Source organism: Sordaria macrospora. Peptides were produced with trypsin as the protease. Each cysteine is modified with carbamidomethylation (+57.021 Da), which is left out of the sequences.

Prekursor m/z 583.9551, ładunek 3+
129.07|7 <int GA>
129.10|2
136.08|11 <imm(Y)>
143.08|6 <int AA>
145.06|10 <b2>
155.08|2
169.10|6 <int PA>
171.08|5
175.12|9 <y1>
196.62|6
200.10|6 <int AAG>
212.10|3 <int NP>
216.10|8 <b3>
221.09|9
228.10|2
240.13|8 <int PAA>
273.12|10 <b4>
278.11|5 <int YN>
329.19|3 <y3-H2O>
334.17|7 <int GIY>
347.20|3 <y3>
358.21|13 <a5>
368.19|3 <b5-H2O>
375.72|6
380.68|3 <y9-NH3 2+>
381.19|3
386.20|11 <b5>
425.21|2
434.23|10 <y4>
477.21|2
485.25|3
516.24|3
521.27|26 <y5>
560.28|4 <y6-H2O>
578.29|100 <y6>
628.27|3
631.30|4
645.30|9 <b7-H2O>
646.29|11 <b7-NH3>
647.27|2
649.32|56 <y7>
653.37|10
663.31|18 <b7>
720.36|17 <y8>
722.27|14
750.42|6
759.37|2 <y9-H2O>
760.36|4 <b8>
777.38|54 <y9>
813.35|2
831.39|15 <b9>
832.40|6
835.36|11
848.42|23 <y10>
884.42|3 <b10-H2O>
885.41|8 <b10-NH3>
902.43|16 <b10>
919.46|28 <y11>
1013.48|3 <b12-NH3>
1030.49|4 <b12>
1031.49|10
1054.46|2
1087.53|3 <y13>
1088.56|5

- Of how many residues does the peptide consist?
  A total of 20 residues.

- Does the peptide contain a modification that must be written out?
  Nope.

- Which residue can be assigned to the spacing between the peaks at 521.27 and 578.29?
  Gap of 57.02 observed, consistent with residue mass 57.02 for glycine (G).

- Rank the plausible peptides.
  1) SGAGIYNPAAAGAAGSSTAR	very strong